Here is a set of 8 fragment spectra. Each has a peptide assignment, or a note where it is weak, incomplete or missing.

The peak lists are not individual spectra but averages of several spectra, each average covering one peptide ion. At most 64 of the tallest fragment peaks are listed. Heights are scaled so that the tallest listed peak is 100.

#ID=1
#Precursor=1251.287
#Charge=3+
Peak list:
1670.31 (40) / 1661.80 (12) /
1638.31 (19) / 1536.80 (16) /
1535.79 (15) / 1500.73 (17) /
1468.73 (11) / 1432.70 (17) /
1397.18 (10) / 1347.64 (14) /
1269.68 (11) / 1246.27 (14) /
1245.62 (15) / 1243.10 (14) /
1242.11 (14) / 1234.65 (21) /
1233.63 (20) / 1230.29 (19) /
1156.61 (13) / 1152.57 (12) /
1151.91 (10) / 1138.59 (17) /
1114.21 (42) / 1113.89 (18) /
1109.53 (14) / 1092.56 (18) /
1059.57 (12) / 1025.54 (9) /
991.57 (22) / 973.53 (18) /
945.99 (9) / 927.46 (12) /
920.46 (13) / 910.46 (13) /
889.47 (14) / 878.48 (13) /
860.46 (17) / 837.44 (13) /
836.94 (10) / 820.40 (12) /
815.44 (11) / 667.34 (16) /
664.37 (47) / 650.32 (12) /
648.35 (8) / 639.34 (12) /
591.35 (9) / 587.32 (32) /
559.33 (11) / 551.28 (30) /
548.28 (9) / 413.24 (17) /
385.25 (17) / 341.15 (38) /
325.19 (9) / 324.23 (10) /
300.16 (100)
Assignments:
- 300.16: b3
- 385.25: a4
- 413.24: b4
- 548.28: internal-PELHA
- 591.35: y5
- 639.34: b6
- 815.44: y7
- 836.94: b15++
- 837.44: b15++ isotope
- 889.47: b8
- 910.46: b16++
- 945.99: b17++
- 1025.54: y9-NH3
- 1059.57: b10
- 1138.59: y10-H2O
- 1156.61: y10
- 1242.11: b22++
- 1245.62: precursor-NH3+++
- 1269.68: y11
- 1468.73: y26-CH4SO++
- 1500.73: y26++
- 1535.79: b14
- 1536.80: y14-CH4SO
- 1638.31: y29-CH4SO++
- 1661.80: y29-NH3++
- 1670.31: y29++
Putative peptide: VAEIPELHAVSEFIHFAC(cam)TSEDINNLSHALM(ox)LK
Chance of being right: 90%
PTMs: carbamidomethylation on C18 and oxidation on M31; Molecular formula: C166H259N43O52S2; Theoretical neutral mass: 3750.8386 Da; Explained intensity: 45%; Backbone bonds with an ion: 14 of 32; Protein's organism: Escherichia coli

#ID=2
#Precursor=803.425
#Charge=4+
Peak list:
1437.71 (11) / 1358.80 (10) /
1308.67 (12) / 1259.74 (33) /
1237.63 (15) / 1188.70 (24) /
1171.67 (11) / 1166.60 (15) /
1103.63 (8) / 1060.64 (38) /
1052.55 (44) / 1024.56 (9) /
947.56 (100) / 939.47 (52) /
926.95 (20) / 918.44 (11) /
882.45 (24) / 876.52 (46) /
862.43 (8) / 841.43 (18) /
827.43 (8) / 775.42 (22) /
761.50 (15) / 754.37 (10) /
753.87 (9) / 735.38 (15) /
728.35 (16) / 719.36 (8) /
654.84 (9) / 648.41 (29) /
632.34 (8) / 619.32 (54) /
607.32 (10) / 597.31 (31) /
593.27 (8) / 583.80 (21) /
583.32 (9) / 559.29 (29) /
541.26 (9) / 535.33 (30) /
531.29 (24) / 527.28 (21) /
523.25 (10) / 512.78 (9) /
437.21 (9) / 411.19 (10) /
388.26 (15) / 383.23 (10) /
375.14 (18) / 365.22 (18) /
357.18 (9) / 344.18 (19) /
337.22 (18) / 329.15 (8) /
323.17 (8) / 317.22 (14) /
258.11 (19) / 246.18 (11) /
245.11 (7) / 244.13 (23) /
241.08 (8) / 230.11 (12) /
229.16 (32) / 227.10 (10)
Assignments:
- 229.16: y2-NH3
- 230.11: internal-QE-CO
- 246.18: y2
- 258.11: internal-QE
- 317.22: y3
- 329.15: internal-AQE
- 337.22: b4-H2O
- 357.18: internal-QEV
- 388.26: y4
- 535.33: y5
- 583.80: b11++
- 607.32: b6
- 619.32: b12++
- 648.41: y6
- 654.84: b13++
- 719.36: b14++
- 735.38: b7
- 753.87: b15-H2O++
- 754.37: b15-H2O++ isotope
- 761.50: y7
- 862.43: b17++
- 876.52: y8
- 882.45: b8
- 918.44: b18-NH3++
- 926.95: b18++
- 939.47: b9
- 947.56: y9
- 1024.56: a10
- 1052.55: b10
- 1060.64: y10
- 1166.60: b11
- 1171.67: y11-NH3
- 1188.70: y11
- 1237.63: b12
- 1259.74: y12
- 1308.67: b13
- 1358.80: y13
- 1437.71: b14
Putative peptide: VAALHDQFGINAAESAQEVAQIADIIFAAVK
Chance of being right: 99%
PTMs: none; Molecular formula: C144H228N38O45; Theoretical neutral mass: 3209.6721 Da; Explained intensity: 69%; Backbone bonds with an ion: 22 of 30; Protein's organism: Escherichia coli

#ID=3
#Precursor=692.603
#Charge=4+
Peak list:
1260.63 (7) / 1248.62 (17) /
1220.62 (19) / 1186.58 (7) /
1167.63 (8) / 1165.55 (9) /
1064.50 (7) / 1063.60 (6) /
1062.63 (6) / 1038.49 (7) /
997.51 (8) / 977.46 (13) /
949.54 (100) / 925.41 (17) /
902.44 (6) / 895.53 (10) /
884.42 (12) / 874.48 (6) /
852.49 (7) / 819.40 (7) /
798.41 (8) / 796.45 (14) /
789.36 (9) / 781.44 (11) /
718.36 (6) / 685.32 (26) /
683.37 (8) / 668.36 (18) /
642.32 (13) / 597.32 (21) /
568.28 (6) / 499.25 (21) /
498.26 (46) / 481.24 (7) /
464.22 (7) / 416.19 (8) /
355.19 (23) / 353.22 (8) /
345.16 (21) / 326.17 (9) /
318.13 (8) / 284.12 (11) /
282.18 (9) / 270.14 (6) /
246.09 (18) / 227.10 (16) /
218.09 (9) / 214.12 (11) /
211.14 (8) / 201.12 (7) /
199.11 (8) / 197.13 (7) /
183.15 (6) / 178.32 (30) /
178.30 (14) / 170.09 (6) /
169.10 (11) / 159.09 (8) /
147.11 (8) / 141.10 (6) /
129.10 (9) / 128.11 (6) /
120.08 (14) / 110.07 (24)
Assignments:
- 110.07: imm(H)
- 120.08: imm(F)
- 129.10: y1-H2O
- 147.11: y1
- 201.12: y4-NH3++
- 214.12: b2
- 326.17: internal-PID
- 683.37: y6
- 796.45: y7
- 895.53: y8
- 949.54: y9-NH3
- 1167.63: y11
Putative peptide: VNPIDFEN(deam)SEGNLGLSNAVLQHLASK
Chance of being right: 25%
Next best: VNPIDFENSEGN(deam)LGLSNAVLQHLASK, 25%; VN(deam)PIDFENSEGNLGLSNAVLQHLASK, 5%; other, 45%

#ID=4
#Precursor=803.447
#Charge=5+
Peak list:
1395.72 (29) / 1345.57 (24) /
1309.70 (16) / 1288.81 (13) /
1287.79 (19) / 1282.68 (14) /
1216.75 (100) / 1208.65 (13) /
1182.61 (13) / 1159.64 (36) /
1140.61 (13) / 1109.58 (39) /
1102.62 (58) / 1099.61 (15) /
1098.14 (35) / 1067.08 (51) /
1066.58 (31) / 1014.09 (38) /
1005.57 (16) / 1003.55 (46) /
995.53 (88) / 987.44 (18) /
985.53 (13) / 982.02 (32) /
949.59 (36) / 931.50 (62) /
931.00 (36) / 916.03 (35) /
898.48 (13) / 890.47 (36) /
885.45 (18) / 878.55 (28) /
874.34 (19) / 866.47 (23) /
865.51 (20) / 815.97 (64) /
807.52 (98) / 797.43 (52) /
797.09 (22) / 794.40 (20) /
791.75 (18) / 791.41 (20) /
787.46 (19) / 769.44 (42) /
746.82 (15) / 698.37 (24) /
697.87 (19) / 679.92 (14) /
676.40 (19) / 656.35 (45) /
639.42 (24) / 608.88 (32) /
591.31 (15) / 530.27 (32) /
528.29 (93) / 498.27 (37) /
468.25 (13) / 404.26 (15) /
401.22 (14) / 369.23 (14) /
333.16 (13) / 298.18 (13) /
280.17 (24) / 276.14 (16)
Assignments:
- 280.17: internal-PVT-H2O
- 298.18: internal-PVT
- 404.26: y8++
- 608.88: y13++
- 639.42: y6
- 676.40: y22+++
- 679.92: y15++
- 807.52: y8
- 815.97: y18++
- 865.51: y19++
- 878.55: y9
- 890.47: b9
- 916.03: y20++
- 949.59: y10
- 985.53: b10-H2O
- 1003.55: b10
- 1005.57: y22-NH3++
- 1014.09: y22++
- 1098.14: y24++
- 1102.62: b11
- 1159.64: b12
- 1216.75: y13
- 1287.79: y14
- 1288.81: y14 isotope
Putative peptide: VKTNSSSSVLVGPLFGSSAPAPVTVGNTAAPAVAAPAPAPVKK
Chance of being right: 90%
PTMs: none; Molecular formula: C180H298N48O55; Theoretical neutral mass: 4012.1997 Da; Explained intensity: 43%; Backbone bonds with an ion: 16 of 42; Protein's organism: Escherichia coli

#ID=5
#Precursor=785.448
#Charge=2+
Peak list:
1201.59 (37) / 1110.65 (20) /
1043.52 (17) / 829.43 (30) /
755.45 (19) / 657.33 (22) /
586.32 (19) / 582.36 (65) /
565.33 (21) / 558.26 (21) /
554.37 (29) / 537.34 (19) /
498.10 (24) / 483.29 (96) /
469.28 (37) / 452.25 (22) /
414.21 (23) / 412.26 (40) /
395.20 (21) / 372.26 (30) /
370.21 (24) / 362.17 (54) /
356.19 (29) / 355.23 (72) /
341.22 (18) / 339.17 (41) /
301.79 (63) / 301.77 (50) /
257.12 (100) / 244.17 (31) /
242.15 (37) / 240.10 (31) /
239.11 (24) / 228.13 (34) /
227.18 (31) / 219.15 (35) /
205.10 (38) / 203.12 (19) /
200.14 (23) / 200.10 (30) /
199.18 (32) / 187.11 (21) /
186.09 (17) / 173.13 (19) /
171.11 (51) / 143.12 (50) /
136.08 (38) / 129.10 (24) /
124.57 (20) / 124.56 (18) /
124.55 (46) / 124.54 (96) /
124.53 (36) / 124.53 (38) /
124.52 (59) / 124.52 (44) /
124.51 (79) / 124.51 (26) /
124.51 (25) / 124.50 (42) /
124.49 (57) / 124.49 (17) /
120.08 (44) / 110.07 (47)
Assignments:
- 120.08: imm(F)
- 129.10: y1-H2O
- 219.15: a2
- 244.17: y2
- 362.17: b3
- 412.26: y4
Putative peptide: VFDVELLDVKPAPK
Chance of being right: 60%
Next best: other, 40%

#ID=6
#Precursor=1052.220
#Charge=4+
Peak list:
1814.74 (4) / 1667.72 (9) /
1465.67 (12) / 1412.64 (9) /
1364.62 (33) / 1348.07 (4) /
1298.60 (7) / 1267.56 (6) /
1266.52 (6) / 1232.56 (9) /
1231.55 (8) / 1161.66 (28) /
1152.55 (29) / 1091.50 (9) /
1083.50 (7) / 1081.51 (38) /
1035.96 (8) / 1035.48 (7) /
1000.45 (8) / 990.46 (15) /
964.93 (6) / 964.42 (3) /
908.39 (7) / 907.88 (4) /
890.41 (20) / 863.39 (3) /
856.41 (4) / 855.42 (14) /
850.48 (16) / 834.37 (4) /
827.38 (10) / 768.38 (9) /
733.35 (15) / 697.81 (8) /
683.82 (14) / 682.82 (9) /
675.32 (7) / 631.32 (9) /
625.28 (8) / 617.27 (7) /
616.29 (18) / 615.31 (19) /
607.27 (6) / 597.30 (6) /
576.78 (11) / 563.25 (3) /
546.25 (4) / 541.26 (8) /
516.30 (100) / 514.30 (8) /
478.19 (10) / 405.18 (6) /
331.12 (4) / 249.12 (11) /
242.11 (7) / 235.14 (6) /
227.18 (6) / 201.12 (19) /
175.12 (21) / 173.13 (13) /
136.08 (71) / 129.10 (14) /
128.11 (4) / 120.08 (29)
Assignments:
- 120.08: imm(F)
- 136.08: imm(Y)
- 173.13: a2
- 175.12: y1
- 201.12: b2
- 249.12: internal-FT
- 405.18: internal-DFAA
- 516.30: y4
- 541.26: y9++
- 546.25: b10++
- 576.78: y10++
- 597.30: b6-H2O
- 615.31: b6
- 616.29: b12-H2O++
- 625.28: b12++
- 631.32: y5
- 682.82: y12++
- 697.81: b13-H2O++
- 733.35: y13++
- 768.38: y6
- 827.38: b8
- 834.37: y15++
- 855.42: y7
- 856.41: y7 isotope
- 907.88: y16++
- 908.39: y16++ isotope
- 964.42: y17++
- 964.93: y17++ isotope
- 990.46: b9
- 1035.48: y19++
- 1035.96: y19++ isotope
- 1081.51: y9
- 1091.50: b10
- 1152.55: y10
- 1231.55: b12-H2O
- 1232.56: b12-NH3
- 1267.56: y11
- 1348.07: y24++
- 1364.62: y12
- 1412.64: b13
- 1465.67: y13
- 1667.72: y15
- 1814.74: y16
Putative peptide: VTGDKNPDYTGTYVFTN(deam)DFAALM(ox)SDTPDAPESHDPLMR
Chance of being right: 99%
PTMs: deamidation on N17 and oxidation on M23; Molecular formula: C182H269N45O66S2; Theoretical neutral mass: 4204.8518 Da; Explained intensity: 77%; Backbone bonds with an ion: 22 of 37; Protein's organism: Escherichia coli

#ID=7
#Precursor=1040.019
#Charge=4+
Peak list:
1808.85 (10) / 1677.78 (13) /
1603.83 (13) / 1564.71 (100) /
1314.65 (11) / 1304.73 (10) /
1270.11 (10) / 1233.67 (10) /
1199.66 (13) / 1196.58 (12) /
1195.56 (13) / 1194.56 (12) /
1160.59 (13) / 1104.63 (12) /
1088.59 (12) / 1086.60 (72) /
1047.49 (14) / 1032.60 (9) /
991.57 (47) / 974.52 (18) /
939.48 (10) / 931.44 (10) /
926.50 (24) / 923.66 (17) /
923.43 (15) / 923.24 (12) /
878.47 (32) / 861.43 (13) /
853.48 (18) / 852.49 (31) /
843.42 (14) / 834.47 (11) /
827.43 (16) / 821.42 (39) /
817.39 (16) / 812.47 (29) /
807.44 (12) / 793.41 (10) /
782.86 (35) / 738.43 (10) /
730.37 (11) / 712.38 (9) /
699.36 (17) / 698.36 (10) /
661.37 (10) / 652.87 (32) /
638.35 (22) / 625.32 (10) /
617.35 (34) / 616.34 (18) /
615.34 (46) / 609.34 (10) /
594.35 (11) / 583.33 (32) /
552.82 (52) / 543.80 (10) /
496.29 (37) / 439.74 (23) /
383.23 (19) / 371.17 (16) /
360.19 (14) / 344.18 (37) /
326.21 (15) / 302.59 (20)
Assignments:
- 615.34: y5
- 616.34: y5 isotope
- 661.37: b7-H2O
- 712.38: y6-H2O
- 730.37: y6
- 782.86: y14++
- 807.44: b8
- 817.39: y7
- 861.43: b9-NH3
- 878.47: b9
- 974.52: b10-NH3
- 991.57: b10
- 1047.49: y9
- 1104.63: b11
- 1194.56: y10
- 1195.56: y10 isotope
- 1233.67: b12
- 1304.73: b13
- 1564.71: y14
- 1603.83: b16
- 1677.78: y15
- 1808.85: y16
Putative peptide: VPSNPIAQALLEALGEPM(ox)LSTSLMLPGSEFTESDPEEIK
Chance of being right: 65%
Next best: VPSNPIAQALLEALGEPMLSTSLM(ox)LPGSEFTESDPEEIK, 25%
Protein's organism: Escherichia coli

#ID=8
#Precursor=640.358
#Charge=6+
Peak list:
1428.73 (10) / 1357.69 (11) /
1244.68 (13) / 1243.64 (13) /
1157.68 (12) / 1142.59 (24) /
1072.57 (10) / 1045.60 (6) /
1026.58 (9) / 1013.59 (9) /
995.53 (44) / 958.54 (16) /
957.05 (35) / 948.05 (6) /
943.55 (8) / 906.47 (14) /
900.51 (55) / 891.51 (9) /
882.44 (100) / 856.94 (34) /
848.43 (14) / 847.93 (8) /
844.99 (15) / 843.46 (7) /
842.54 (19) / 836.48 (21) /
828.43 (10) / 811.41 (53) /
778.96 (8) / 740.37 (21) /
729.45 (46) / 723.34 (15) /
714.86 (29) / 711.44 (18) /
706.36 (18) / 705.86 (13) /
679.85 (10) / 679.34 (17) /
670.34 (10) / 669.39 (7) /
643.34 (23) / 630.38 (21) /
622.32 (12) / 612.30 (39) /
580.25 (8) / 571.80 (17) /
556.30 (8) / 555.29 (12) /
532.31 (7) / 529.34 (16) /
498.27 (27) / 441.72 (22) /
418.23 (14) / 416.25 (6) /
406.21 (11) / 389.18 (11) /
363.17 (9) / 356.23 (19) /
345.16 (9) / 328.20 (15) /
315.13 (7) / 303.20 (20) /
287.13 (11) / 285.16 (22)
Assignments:
- 285.16: internal-GGGI
- 287.13: internal-ANT
- 303.20: y3
- 315.13: internal-ADQ
- 345.16: internal-NTF-H2O
- 363.17: internal-NTF
- 406.21: y8++
- 416.25: b4
- 418.23: y4
- 441.72: y9++
- 498.27: y10++
- 529.34: b5
- 555.29: y5
- 571.80: y11++
- 612.30: y6
- 622.32: y12++
- 630.38: b6
- 670.34: y13-H2O++
- 705.86: y14-H2O++
- 706.36: y14-NH3++
- 711.44: b7-H2O
- 714.86: y14++
- 723.34: y7-NH3
- 729.45: b7
- 740.37: y7
- 778.96: b15++
- 811.41: y8
- 828.43: y17++
- 836.48: b16++
- 842.54: b8
- 847.93: y18-H2O++
- 848.43: y18-NH3++
- 856.94: y18++
- 882.44: y9
- 891.51: b17-H2O++
- 900.51: b17++
- 906.47: y19++
- 948.05: b18-H2O++
- 957.05: b18++
- 995.53: y10
- 1013.59: b19++
- 1026.58: b10-H2O
- 1142.59: y11
- 1157.68: b11
- 1243.64: y12
- 1357.69: y13
- 1428.73: y14
Putative peptide: VSTKLTVLDSLSKIADQLIVGGGIANTFIAAQGHDVGK
Chance of being right: 99%
PTMs: none; Molecular formula: C170H286N46O54; Theoretical neutral mass: 3836.1048 Da; Explained intensity: 83%; Backbone bonds with an ion: 25 of 37; Protein's organism: Escherichia coli

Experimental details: Origin (species): Escherichia coli. Fragmentation: HCD.